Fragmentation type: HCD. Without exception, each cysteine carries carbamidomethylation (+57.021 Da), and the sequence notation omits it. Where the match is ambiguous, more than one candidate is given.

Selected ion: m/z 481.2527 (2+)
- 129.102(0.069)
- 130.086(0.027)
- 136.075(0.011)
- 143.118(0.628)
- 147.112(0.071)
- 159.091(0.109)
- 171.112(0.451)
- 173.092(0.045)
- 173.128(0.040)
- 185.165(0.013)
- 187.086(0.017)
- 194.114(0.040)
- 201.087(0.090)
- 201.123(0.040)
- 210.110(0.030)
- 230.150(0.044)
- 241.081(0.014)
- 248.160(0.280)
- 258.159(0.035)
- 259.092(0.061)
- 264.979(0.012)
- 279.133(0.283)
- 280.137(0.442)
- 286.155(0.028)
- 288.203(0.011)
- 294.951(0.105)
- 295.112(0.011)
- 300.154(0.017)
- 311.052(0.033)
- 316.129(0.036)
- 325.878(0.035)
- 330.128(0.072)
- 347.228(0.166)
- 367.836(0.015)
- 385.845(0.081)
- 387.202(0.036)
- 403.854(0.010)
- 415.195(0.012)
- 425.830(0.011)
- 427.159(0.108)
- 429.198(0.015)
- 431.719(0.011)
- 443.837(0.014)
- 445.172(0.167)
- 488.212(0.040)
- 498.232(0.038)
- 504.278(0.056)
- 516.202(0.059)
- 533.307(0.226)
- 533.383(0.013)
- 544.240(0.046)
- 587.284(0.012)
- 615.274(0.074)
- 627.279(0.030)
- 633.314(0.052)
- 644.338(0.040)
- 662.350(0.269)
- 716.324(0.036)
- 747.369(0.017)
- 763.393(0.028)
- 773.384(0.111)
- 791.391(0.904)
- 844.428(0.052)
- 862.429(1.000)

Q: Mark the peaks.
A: y1+ at 147.11; y2+ at 248.16; y3+ at 347.23; y4+ at 533.31; y5+ at 662.35; y6+ at 791.39; y7+ at 862.43; y7++ at 431.72; b2+ at 171.11; b3+ at 300.15; b4+ at 429.20; b5+ at 615.27; y1-H2O+ at 129.10; y1-NH3+ at 130.09; y2-H2O+ at 230.15; y5-H2O+ at 644.34; y6-H2O+ at 773.38; a2+ at 143.12; a5+ at 587.28; int AE-CO at 173.09; int VT-CO at 173.13; int AE at 201.09; int VT at 201.12; int EE-H2O at 241.08; int WV-CO at 258.16; int EE at 259.09; int WV at 286.16; int EW at 316.13; int AEE at 330.13; int WVT at 387.20; int EWV at 415.20; int EEW-H2O at 427.16; int EEW at 445.17; int EEWV at 544.24; Imm-W at 159.09

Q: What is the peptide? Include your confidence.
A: VAEEWVTK - high

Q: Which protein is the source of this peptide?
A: N-acetylneuraminate lyase (NPL, Q9BXD5), residues 66 to 73.

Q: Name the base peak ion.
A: That's y7+ at m/z 862.429, in other words the last 7 residues (AEEWVTK), charge 1+.

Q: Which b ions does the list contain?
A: b2, b3, b4 and b5.

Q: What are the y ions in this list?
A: y1, y2, y3, y4, y5, y6 and y7.